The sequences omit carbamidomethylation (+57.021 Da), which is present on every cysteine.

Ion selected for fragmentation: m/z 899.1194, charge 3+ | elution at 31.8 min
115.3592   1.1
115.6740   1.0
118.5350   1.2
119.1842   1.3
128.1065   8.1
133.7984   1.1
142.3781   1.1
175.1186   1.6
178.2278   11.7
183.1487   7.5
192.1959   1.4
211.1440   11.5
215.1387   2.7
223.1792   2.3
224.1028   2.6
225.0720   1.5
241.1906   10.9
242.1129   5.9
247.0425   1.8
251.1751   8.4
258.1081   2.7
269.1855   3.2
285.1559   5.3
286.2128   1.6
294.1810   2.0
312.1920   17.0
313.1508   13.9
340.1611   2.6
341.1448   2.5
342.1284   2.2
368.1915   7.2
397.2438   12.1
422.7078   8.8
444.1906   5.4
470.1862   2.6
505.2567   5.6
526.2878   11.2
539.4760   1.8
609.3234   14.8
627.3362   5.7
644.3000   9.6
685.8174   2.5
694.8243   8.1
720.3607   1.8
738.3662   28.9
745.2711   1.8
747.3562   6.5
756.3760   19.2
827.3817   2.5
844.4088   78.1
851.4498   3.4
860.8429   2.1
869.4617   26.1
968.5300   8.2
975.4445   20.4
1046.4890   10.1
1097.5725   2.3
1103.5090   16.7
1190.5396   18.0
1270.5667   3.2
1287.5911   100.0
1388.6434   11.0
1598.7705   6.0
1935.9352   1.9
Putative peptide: (+42.01)-LLQETELVEPLTPSGAMPNQAQMR [very likely]
PTMs: acetylation on the N-terminus; Elemental formula: C115H191N31O39S2; Calculated mass: 2694.3357 Da; Precursor mass error: +0.3 ppm; Share of listed intensity explained: 91%; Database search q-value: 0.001; Species: Homo sapiens
Peak identities: y12 (1287.5911), y7 (844.4088), b6-18 (738.3662), b7 (869.4617), y8 (975.4445), b6 (756.3760), y11 (1190.5396), int. PLT (312.1920), y10 (1103.5090), b5-18 (609.3234), int. PSGA (313.1508), b3 (397.2438), int. PL (211.1440), b4 (526.2878), y13 (1388.6434), a2 (241.1906), y9 (1046.4890), y12^2+ (644.3000), y7^2+ (422.7078), b2-18 (251.1751), b8 (968.5300), y13^2+ (694.8243), a1 (128.1065), int. PL-28 (183.1487), y6 (747.3562), y15 (1598.7705), int. PSG (242.1129), b5 (627.3362), y4 (505.2567), int. PSGAM (444.1906), b7-18 (851.4498), y12-17 (1270.5667), b2 (269.1855), int. LT (215.1387), int. QE (258.1081), int. PNQ (340.1611), int. PSG-18 (224.1028), y13-18^2+ (685.8174), y7-17 (827.3817), b9 (1097.5725), int. PLT-18 (294.1810), y1 (175.1186)

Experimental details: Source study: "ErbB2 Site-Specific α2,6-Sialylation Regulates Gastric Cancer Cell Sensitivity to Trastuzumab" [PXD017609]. The biological material was derived from Homo sapiens. Sample details: material: ErbB2 immunoprecipitate, gel band. The protease here was trypsin. Acquisition: HCD on Orbitrap Fusion.